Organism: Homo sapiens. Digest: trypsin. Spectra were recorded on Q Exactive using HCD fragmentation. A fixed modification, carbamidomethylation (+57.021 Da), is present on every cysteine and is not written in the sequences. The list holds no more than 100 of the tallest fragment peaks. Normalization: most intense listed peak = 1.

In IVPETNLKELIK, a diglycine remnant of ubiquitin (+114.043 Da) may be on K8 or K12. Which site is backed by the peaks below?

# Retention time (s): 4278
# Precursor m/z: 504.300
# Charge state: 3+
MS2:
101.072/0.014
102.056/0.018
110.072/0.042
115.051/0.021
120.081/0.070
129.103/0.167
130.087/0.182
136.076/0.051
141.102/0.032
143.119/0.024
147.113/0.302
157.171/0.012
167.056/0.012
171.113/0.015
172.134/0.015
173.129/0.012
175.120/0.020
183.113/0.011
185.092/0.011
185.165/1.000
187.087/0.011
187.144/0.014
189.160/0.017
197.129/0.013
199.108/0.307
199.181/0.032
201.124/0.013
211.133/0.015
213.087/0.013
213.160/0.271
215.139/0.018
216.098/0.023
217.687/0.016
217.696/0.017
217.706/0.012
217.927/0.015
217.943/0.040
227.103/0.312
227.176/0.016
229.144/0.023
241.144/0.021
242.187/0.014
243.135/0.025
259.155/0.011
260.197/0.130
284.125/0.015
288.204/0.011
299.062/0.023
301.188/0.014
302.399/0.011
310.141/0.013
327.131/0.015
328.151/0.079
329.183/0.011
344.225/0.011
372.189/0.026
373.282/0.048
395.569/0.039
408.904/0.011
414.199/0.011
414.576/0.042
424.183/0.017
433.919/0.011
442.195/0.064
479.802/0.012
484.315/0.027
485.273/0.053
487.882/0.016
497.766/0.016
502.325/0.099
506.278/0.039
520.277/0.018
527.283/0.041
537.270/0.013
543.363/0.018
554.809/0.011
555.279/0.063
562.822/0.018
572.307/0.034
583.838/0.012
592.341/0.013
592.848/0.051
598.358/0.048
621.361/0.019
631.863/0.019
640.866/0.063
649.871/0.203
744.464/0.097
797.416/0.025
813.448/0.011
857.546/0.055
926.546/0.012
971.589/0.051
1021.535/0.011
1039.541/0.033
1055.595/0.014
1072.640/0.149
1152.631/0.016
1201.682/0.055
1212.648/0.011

Localization to K8 is in line with y1 at 147.113, y2 at 260.197 and y4 at 502.325; localization to K12 is not. Site = K8; peptide = IVPETNLK[+114.0429]ELIK.

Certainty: 0.99
Interpreted peaks: 102.056 immonium E; 129.103 y1-H2O; 130.087 y1-NH3; 147.113 y1; 185.165 a2; 187.144 y3++; 197.129 VP internal; 199.108 PE-CO internal; 199.181 LI-CO internal; 213.160 b2; 215.139 EL-CO internal; 216.098 TN internal; 227.103 PE internal; 227.176 LI internal; 242.187 y2-H2O; 243.135 EL internal; 260.197 y2; 310.141 PET-H2O internal; 328.151 PET internal; 329.183 TNL internal; 372.189 K[+114.0429]E internal; 373.282 y3; 442.195 PETN internal; 484.315 y4-H2O; 485.273 LK[+114.0429]E internal; 502.325 y4; 555.279 PETNL internal; 592.341 y9-H2O++; 598.358 LK[+114.0429]EL internal; 640.866 y10-H2O++; 649.871 y10++; 744.464 y5; 797.416 PETNLK[+114.0429] internal; 857.546 y6; 971.589 y7; 1072.640 y8; 1201.682 y9